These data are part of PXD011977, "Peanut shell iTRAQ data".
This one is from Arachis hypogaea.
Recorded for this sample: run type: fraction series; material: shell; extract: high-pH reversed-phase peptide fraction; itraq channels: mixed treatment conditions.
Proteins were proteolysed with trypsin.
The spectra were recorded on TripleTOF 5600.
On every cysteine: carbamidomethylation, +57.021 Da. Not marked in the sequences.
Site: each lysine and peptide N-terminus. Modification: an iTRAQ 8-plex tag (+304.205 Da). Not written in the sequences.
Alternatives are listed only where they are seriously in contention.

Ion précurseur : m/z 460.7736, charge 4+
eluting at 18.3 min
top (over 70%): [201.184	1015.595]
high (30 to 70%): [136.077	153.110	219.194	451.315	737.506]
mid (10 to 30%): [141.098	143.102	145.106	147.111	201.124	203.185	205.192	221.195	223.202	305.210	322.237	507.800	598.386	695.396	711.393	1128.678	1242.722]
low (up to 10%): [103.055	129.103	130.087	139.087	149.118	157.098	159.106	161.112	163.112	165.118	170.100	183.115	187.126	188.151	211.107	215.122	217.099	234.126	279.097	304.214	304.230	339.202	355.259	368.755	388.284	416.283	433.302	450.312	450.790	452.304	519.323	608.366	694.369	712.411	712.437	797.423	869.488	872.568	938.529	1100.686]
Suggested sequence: KYDLNFK (confidence 99%)
Modifications: only the fixed ones
Formula: C65[13C]21H138N19[15N]3O21
Calculated mass: 1839.1022 Da
Precursor mass error: -20.0 ppm
Explained intensity: 44%
Bonds covered: 6 of 6
Order not fixed by the main ion series: none
Ion assignments:
mz,ion
1015.595,b_3+
451.315,y_1+
737.506,b_1+
136.077,imm(Y)
598.386,y_2+
1242.722,b_5+
695.396,b_6++
305.210,cleaved tag
1128.678,b_4+
450.790,b_2++
279.097,YD internal
872.568,a_2+
433.302,y_1-H2O+
1100.686,a_4+